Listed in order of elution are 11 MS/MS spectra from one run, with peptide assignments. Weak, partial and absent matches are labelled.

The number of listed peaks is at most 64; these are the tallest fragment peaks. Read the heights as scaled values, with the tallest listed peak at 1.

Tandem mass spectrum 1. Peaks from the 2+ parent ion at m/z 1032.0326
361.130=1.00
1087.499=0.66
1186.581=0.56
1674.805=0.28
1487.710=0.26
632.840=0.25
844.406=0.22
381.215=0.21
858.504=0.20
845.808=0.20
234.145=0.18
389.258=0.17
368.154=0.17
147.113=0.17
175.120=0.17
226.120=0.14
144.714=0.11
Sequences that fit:
- KFISSQSVVGTQQYEFSK, fairly confident
Fragment matches: y1 = 147.113, y2 = 234.145, y3 = 381.215, b3 = 389.258, y9 = 1087.499, y10 = 1186.581, y15 = 1674.805

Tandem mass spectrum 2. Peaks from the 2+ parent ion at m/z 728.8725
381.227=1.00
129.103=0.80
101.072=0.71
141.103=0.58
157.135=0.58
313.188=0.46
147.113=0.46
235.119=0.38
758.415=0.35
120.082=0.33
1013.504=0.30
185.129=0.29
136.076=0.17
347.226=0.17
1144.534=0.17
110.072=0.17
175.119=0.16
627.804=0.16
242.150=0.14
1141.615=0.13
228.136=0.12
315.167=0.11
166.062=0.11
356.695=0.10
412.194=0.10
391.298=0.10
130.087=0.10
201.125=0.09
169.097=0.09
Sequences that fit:
- ALQMFDEQLPHK, fairly confident
Fragment matches: immonium Q = 101.072, immonium H = 110.072, immonium F = 120.082, y1-18 = 129.103, y1-17 = 130.087, y1 = 147.113, a2 = 157.135, b2 = 185.129, int. PH = 235.119, int. LQ = 242.150, b3 = 313.188, y3 = 381.227, y10-18^2 = 627.804, y8 = 1013.504

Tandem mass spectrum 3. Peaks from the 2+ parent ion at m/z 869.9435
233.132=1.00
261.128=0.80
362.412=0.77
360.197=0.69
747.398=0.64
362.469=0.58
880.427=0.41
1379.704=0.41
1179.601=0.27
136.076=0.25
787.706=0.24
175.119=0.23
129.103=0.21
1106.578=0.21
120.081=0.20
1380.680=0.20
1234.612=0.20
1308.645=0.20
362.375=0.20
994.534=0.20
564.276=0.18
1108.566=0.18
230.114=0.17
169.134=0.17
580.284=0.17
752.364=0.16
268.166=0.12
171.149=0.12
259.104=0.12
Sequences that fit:
- M[Oxidation]IVAEADFVGSSQLQK, fairly confident
Fragment matches: immonium F = 120.081, y1-18 = 129.103, a2 = 233.132, b2 = 261.128, b3 = 360.197, y7 = 747.398, y10 = 1108.566, y11 = 1179.601, y12 = 1308.645

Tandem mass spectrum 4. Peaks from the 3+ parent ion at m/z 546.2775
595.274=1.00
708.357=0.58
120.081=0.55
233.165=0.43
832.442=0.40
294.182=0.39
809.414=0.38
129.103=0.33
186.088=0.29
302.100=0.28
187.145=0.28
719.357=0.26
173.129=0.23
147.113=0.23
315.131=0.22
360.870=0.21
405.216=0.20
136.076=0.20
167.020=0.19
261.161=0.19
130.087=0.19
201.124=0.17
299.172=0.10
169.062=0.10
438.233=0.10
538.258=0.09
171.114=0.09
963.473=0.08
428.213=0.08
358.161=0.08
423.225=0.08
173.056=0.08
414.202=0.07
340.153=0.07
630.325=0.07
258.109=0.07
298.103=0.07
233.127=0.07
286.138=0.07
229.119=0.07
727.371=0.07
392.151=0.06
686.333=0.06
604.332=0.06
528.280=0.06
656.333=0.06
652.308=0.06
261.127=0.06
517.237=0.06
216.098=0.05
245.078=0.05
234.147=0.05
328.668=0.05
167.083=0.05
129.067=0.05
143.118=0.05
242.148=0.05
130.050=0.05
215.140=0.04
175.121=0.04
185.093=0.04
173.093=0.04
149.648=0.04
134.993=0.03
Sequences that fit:
- IGQEVEATTLGDEFK, confident
Fragment matches: immonium F = 120.081, y1-18 = 129.103, y1-17 = 130.087, a2 = 143.118, y1 = 147.113, b2 = 171.114, int. GD = 173.056, int. AT = 173.093, int. GQ = 186.088, int. TL-28 = 187.145, int. EV-28 = 201.124, int. TL = 215.140, int. EV = 229.119, int. DE = 245.078, int. QE = 258.109, y2 = 294.182, b3 = 299.172, int. GDE = 302.100, int. GQE = 315.131, int. EVE-18 = 340.153, int. EVE = 358.161, y3-18 = 405.216, int. GQEV = 414.202, y3 = 423.225, b4 = 428.213, y4 = 538.258, y5 = 595.274, b6 = 656.333, y6 = 708.357, b7 = 727.371, y7 = 809.414, y9-18 = 963.473

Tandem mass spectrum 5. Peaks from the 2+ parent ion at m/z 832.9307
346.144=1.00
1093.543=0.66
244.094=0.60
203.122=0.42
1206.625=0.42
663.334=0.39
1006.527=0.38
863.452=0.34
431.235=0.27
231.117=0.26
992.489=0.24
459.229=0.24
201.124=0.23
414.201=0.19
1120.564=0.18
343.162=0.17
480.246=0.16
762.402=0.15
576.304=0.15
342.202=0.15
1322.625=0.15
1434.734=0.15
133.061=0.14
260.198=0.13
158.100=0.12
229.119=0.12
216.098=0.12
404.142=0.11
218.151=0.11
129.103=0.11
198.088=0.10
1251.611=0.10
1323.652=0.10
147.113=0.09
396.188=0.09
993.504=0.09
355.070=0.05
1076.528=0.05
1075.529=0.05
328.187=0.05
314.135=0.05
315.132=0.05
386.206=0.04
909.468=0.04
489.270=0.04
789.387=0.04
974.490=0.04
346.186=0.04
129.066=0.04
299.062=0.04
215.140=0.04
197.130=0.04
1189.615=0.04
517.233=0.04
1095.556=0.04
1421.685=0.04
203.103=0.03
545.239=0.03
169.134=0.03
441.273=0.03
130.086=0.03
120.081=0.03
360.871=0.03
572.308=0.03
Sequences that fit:
- MVDILTETVSSNDLK, confident
Fragment matches: y1-18 = 129.103, y1-17 = 130.086, y1 = 147.113, int. LT-18 = 197.130, int. TV = 201.124, a2 = 203.122, int. LT = 215.140, int. DI = 229.119, b2 = 231.117, y2 = 260.198, int. VDI = 328.187, int. DIL = 342.202, int. NDL = 343.162, b3 = 346.144, int. SSND = 404.142, a4 = 431.235, int. VDIL = 441.273, b4 = 459.229, y4 = 489.270, b5 = 572.308, y5 = 576.304, y6 = 663.334, y7 = 762.402, y8 = 863.452, y9-18 = 974.490, y9 = 992.489, y10-18 = 1075.529, y10-18 isotope = 1076.528, y10 = 1093.543, y11 = 1206.625, y13 = 1434.734

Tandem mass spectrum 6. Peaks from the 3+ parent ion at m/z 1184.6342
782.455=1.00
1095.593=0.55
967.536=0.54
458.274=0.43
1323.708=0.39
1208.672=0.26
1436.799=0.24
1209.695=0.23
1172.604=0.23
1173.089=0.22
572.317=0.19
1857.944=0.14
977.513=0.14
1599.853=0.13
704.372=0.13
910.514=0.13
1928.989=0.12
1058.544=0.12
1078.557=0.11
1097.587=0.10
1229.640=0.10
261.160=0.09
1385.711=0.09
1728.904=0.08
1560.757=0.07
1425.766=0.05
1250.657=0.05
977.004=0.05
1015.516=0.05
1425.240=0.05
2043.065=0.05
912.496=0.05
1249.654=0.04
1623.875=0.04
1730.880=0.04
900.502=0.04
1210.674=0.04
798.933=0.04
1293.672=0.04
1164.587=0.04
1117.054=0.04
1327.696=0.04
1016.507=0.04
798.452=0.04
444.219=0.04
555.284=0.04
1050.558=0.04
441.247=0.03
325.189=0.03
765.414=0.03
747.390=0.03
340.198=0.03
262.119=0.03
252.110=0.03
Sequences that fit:
- IFNGSGKPVDKGPNVLAEEYLDIQGQPINPSVR, confident
Fragment matches: b2 = 261.160, int. FN = 262.119, int. PIN = 325.189, y4-17 = 441.247, y4 = 458.274, y5-17 = 555.284, y5 = 572.317, b7 = 704.372, b15-17^2 = 747.390, y7 = 782.455, b9 = 900.502, y8 = 910.514, b18^2 = 912.496, y9 = 967.536, b19^2 = 977.004, b10 = 1015.516, b20^2 = 1058.544, y10-17 = 1078.557, y10 = 1095.593, b22^2 = 1172.604, y11 = 1208.672, y12 = 1323.708, b26^2 = 1385.711, b27-18^2 = 1425.240, y13 = 1436.799, y14 = 1599.853, b16 = 1623.875, y15 = 1728.904, y16 = 1857.944, y17 = 1928.989

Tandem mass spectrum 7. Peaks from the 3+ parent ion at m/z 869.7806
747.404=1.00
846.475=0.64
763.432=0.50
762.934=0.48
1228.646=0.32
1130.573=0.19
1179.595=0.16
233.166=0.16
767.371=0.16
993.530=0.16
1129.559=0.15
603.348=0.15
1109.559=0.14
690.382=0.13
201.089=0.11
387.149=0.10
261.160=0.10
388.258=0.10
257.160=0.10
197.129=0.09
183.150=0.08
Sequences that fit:
- LFTTYDKM[Oxidation]IVAEADFVGSSQLQK, fairly confident
Fragment matches: int. AE = 201.089, a2 = 233.166, y2-18 = 257.160, b2 = 261.160, y3 = 388.258, y5 = 603.348, y6 = 690.382, y7 = 747.404, y8 = 846.475, y9 = 993.530, b9 = 1129.559, y11 = 1179.595, b10 = 1228.646

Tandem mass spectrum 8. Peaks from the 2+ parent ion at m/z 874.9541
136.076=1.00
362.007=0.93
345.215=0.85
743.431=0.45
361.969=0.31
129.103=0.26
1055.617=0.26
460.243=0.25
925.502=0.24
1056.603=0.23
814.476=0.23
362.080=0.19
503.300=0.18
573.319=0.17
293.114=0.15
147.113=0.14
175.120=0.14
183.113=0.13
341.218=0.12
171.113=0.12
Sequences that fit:
- GVYENMIQAGIIDPTK, fairly confident
Fragment matches: a2 = 129.103, immonium Y = 136.076, y1 = 147.113, int. GI = 171.113, int. YE = 293.114, y3 = 345.215, y4 = 460.243, y5 = 573.319, y7 = 743.431, y8 = 814.476, y9-17 = 925.502, y10 = 1055.617

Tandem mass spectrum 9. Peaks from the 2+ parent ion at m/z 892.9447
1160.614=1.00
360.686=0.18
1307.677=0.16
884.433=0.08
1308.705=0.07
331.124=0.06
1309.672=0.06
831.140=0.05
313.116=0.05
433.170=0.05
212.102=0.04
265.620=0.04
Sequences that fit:
- QSDFFPNMTTLLQSR, tentative
Fragment matches: int. PN = 212.102, b3-18 = 313.116, b3 = 331.124, p-17^2 = 884.433, y10 = 1160.614, y11 = 1307.677

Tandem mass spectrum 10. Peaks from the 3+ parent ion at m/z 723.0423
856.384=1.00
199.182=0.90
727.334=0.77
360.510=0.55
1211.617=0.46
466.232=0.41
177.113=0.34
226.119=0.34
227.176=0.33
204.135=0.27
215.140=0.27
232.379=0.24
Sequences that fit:
- ILSTSPQTQLEIENFFDGK, fairly confident
Fragment matches: a2 = 199.182, y2 = 204.135, int. PQ = 226.119, b2 = 227.176, y4 = 466.232, y6 = 727.334, y7 = 856.384

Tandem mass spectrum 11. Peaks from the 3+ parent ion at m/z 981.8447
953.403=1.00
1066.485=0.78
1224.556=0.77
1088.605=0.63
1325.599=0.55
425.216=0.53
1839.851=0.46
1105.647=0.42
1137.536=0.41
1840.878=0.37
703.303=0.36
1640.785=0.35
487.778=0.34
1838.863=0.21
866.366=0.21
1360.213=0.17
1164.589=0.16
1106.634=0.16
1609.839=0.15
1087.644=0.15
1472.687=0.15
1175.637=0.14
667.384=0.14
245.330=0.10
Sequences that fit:
- QVASISVLHGIPTPAFTSALSYYDSYR, fairly confident
Fragment matches: y3 = 425.216, b10-18^2 = 487.778, b7-18 = 667.384, y5 = 703.303, y6 = 866.366, y7 = 953.403, y8 = 1066.485, b11-18 = 1087.644, b11-17 = 1088.605, b11 = 1105.647, y9 = 1137.536, y10 = 1224.556, y11 = 1325.599, y12 = 1472.687, y14 = 1640.785, y16 = 1838.863, y16 isotope = 1839.851

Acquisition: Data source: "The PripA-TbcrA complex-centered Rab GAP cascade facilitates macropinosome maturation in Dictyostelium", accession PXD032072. Species of origin: Dictyostelium discoideum. Peptides were produced with trypsin as the protease. Mass spectrometer: Q Exactive. Fragmentation method: HCD.